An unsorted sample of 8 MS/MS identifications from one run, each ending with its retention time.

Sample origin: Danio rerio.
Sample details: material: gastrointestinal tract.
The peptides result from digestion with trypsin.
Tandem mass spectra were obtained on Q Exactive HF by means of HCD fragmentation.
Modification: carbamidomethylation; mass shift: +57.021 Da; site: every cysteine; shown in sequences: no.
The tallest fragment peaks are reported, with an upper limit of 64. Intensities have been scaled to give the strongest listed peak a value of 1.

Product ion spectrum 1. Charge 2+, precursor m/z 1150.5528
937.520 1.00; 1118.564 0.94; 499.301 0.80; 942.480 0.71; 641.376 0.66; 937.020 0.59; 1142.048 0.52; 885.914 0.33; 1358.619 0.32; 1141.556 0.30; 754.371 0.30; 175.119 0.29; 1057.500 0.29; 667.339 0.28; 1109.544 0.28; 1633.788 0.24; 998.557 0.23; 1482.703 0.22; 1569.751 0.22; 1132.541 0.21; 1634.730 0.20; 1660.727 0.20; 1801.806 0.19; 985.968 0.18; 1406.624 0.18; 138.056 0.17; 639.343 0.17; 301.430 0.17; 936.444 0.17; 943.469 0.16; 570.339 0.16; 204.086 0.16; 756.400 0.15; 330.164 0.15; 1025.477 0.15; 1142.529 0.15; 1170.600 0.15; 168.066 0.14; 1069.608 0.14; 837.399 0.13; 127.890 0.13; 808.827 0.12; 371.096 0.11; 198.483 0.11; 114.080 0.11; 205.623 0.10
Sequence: ITDVTHSTM[+15.9949]QLDWDAAPGAVR
Chance of being right: 0.99
Interpreted peaks:
* 175.119 = y1
* 499.301 = y5
* 570.339 = y6
* 641.376 = y7
* 756.400 = y8
* 942.480 = y9
* 1057.500 = y10
* 1170.600 = y11
* 1633.788 = y15
* 885.914 = y16^2
* 936.444 = y17^2
* 985.968 = y18^2
* 330.164 = b3
* 667.339 = b6
* 754.371 = b7
* 1358.619 = b12
* 1801.806 = b16
* 837.399 = b8-H2O
* 639.343 = a6
* 1141.556 = prec-H2O^2
* 1142.048 = prec-NH3^2
tR = 52.1 min

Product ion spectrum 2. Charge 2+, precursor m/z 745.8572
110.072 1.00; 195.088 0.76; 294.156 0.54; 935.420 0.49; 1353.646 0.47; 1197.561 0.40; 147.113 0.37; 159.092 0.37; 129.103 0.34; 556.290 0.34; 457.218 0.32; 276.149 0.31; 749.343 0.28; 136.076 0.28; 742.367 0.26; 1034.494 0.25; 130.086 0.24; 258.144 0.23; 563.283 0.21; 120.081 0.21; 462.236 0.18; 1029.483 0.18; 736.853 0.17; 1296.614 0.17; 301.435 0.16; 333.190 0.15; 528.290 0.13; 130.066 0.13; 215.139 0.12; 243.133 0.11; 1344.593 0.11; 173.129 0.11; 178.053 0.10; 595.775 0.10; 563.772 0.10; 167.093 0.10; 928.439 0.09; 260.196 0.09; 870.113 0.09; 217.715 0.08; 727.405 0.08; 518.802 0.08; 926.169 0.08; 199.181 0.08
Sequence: HGVYVWGETWEK
Chance of being right: 0.99
Interpreted peaks:
* 147.113 = y1
* 462.236 = y3
* 563.283 = y4
* 749.343 = y6
* 935.420 = y7
* 1034.494 = y8
* 1197.561 = y9
* 1296.614 = y10
* 1353.646 = y11
* 195.088 = b2
* 294.156 = b3
* 457.218 = b4
* 556.290 = b5
* 742.367 = b6
* 928.439 = b8
* 1029.483 = b9
* 1344.593 = b11
* 129.103 = y1-H2O
* 130.086 = y1-NH3
* 258.144 = y2-H2O
* 276.149 = b3-H2O
* 167.093 = a2
* 528.290 = a5
* 736.853 = prec-H2O^2
* 110.072 = imm(H)
* 136.076 = imm(Y)
* 159.092 = imm(W)
tR = 52.1 min

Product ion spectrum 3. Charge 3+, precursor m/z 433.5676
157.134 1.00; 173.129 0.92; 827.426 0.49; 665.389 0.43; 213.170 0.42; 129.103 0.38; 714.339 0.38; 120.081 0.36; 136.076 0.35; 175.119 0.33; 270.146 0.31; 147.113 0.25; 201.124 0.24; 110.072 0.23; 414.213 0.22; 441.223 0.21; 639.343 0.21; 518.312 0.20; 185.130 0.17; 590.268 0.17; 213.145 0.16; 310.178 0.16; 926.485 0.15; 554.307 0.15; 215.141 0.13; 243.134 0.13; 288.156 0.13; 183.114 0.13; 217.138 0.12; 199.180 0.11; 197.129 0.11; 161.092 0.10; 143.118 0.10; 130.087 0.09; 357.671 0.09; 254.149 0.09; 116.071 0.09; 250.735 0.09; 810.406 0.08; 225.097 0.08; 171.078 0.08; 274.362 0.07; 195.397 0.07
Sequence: AISTVLCIHER
Chance of being right: 0.99
Interpreted peaks:
* 175.119 = y1
* 441.223 = y3
* 554.307 = y4
* 714.339 = y5
* 357.671 = y5^2
* 827.426 = y6
* 414.213 = y6^2
* 926.485 = y7
* 185.130 = b2
* 810.406 = y6-NH3
* 254.149 = b3-H2O
* 157.134 = a2
* 270.146 = int(STV-H2O)
* 288.156 = int(STV)
* 110.072 = imm(H)
tR = 31.8 min

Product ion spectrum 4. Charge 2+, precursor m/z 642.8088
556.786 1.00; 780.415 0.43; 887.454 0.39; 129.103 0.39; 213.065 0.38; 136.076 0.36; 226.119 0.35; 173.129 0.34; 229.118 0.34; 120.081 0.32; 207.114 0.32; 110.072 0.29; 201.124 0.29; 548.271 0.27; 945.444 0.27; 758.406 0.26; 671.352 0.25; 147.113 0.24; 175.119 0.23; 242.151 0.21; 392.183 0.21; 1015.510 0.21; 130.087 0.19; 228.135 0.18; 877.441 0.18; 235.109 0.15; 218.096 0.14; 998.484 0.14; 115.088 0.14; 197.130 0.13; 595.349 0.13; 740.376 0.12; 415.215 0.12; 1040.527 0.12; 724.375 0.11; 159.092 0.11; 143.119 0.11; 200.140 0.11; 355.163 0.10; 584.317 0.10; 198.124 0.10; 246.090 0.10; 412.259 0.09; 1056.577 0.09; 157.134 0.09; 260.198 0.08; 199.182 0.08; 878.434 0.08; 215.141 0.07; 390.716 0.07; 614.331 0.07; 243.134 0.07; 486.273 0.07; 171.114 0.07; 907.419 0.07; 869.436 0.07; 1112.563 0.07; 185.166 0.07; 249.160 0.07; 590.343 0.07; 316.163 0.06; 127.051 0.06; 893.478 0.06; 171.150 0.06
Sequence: GDPQEYSTFLK
Chance of being right: 0.99
Interpreted peaks:
* 147.113 = y1
* 260.198 = y2
* 595.349 = y5
* 758.406 = y6
* 887.454 = y7
* 1015.510 = y8
* 1112.563 = y9
* 556.786 = y9^2
* 129.103 = y1-H2O
* 130.087 = y1-NH3
* 869.436 = y7-H2O
* 998.484 = y8-NH3
* 548.271 = y9-NH3^2
* 355.163 = int(PQE)
* 120.081 = imm(F)
* 136.076 = imm(Y)
tR = 46.4 min

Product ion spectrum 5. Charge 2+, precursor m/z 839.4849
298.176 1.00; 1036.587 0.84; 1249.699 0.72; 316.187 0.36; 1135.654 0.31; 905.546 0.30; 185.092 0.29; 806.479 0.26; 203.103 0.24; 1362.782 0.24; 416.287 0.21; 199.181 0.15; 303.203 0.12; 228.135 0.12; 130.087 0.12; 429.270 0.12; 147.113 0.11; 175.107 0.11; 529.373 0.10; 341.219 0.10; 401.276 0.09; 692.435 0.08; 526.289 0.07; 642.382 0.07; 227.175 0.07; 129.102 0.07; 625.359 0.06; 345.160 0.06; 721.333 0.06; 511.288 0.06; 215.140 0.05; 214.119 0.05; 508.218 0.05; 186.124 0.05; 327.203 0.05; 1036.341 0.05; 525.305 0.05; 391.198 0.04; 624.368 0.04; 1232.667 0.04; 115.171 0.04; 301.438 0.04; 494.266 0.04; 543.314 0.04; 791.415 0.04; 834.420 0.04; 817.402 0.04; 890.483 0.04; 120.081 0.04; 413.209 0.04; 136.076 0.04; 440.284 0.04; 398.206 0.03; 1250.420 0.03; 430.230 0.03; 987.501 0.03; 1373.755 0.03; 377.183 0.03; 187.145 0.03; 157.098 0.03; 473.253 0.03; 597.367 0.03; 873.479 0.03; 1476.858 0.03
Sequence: TTLINVMVNYILGVK
Chance of being right: 0.99
Interpreted peaks:
* 147.113 = y1
* 303.203 = y3
* 416.287 = y4
* 529.373 = y5
* 692.435 = y6
* 806.479 = y7
* 905.546 = y8
* 1036.587 = y9
* 1135.654 = y10
* 1249.699 = y11
* 625.359 = y11^2
* 1362.782 = y12
* 203.103 = b2
* 316.187 = b3
* 429.270 = b4
* 543.314 = b5
* 642.382 = b6
* 129.102 = y1-H2O
* 130.087 = y1-NH3
* 1232.667 = y11-NH3
* 185.092 = b2-H2O
* 298.176 = b3-H2O
* 525.305 = b5-H2O
* 526.289 = b5-NH3
* 624.368 = b6-H2O
* 175.107 = a2
* 401.276 = a4
* 157.098 = int(GV)
* 186.124 = int(NV-CO)
* 187.145 = int(TL-CO)
* 199.181 = int(LI-CO)
* 214.119 = int(NV)
* 215.140 = int(TL)
* 227.175 = int(LI)
* 228.135 = int(IN)
* 327.203 = int(INV)
* 341.219 = int(LIN)
* 345.160 = int(NVM)
* 377.183 = int(VNY)
* 391.198 = int(NYI)
* 440.284 = int(LINV)
* 136.076 = imm(Y)
tR = 77.3 min

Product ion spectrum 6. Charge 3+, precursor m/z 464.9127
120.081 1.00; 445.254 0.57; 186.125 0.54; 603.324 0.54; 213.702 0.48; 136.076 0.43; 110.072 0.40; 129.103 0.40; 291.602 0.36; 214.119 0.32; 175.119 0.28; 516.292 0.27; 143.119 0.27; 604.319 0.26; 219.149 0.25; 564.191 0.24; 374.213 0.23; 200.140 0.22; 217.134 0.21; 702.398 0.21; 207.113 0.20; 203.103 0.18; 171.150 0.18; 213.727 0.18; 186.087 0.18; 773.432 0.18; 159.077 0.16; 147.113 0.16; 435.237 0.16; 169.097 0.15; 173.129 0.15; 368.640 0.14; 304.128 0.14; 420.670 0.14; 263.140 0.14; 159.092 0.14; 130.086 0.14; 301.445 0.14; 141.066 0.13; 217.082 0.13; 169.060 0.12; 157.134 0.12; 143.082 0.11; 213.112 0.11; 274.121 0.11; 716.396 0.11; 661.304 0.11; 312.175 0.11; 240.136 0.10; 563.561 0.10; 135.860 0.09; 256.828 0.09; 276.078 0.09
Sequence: ANYGTLGLSAAAQR
Chance of being right: 0.99
Interpreted peaks:
* 175.119 = y1
* 374.213 = y3
* 445.254 = y4
* 516.292 = y5
* 603.324 = y6
* 716.396 = y7
* 773.432 = y8
* 604.319 = y12^2
* 186.087 = b2
* 169.060 = b2-NH3
* 214.119 = int(AAA)
* 136.076 = imm(Y)
tR = 37.6 min

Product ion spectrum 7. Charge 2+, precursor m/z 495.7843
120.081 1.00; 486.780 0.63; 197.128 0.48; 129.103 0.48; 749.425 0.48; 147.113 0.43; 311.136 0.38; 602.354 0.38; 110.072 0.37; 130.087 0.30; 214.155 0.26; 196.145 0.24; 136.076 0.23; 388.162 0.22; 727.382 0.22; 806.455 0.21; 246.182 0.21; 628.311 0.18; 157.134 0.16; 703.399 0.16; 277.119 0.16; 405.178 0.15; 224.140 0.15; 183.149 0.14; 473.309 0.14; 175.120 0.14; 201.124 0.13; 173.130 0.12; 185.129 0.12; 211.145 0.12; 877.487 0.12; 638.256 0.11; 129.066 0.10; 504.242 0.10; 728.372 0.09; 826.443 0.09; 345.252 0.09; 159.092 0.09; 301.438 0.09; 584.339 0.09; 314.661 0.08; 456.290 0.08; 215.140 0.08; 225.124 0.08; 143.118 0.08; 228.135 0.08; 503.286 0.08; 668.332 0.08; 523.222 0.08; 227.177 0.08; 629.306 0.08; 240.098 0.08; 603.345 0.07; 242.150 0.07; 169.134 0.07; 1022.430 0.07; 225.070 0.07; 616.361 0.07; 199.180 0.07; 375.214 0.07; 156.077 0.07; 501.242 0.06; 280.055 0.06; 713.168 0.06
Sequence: QLFEQVVK
Chance of being right: 0.99
Interpreted peaks:
* 147.113 = y1
* 246.182 = y2
* 345.252 = y3
* 473.309 = y4
* 602.354 = y5
* 749.425 = y6
* 375.214 = y6^2
* 242.150 = b2
* 129.103 = y1-H2O
* 130.087 = y1-NH3
* 584.339 = y5-H2O
* 224.140 = b2-H2O
* 225.124 = b2-NH3
* 628.311 = b5-H2O
* 727.382 = b6-H2O
* 826.443 = b7-H2O
* 214.155 = a2
* 486.780 = prec-H2O^2
* 228.135 = int(QV)
* 277.119 = int(FE)
* 405.178 = int(FEQ)
* 120.081 = imm(F)
tR = 36.1 min

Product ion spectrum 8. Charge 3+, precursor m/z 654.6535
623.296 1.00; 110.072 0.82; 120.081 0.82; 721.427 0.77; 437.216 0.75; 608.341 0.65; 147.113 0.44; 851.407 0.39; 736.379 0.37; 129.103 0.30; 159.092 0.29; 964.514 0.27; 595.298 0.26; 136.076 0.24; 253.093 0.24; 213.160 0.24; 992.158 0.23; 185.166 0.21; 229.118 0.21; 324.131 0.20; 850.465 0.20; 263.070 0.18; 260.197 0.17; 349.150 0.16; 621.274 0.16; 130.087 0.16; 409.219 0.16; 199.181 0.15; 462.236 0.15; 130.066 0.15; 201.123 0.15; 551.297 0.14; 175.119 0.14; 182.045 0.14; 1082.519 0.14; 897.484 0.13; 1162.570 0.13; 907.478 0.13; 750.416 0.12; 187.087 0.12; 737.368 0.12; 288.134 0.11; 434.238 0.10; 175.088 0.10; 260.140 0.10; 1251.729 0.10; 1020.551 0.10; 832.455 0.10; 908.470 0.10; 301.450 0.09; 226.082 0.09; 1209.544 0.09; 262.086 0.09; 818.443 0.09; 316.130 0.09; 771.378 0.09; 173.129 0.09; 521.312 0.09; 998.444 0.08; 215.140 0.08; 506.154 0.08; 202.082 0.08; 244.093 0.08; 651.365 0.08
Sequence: HDALWIDM[+15.9949]NEISNFIK
Chance of being right: 0.99
Interpreted peaks:
* 147.113 = y1
* 260.197 = y2
* 521.312 = y4
* 608.341 = y5
* 721.427 = y6
* 850.465 = y7
* 964.514 = y8
* 253.093 = b2
* 324.131 = b3
* 437.216 = b4
* 623.296 = b5
* 736.379 = b6
* 851.407 = b7
* 998.444 = b8
* 621.274 = b10^2
* 129.103 = y1-H2O
* 130.087 = y1-NH3
* 832.455 = y7-H2O
* 1162.570 = y10-CH4SO
* 1209.544 = y10-NH3
* 409.219 = a4
* 595.298 = a5
* 173.129 = int(IS-CO)
* 201.123 = int(IS)
* 202.082 = int(SN)
* 226.082 = int(NE-H2O)
* 229.118 = int(ID)
* 244.093 = int(NE)
* 262.086 = int(M[+15.9949]N)
* 263.070 = int(DM[+15.9949])
* 349.150 = int(SNF)
* 462.236 = int(ISNF)
* 506.154 = int(DM[+15.9949]NE)
* 110.072 = imm(H)
* 120.081 = imm(F)
* 159.092 = imm(W)
tR = 72.1 min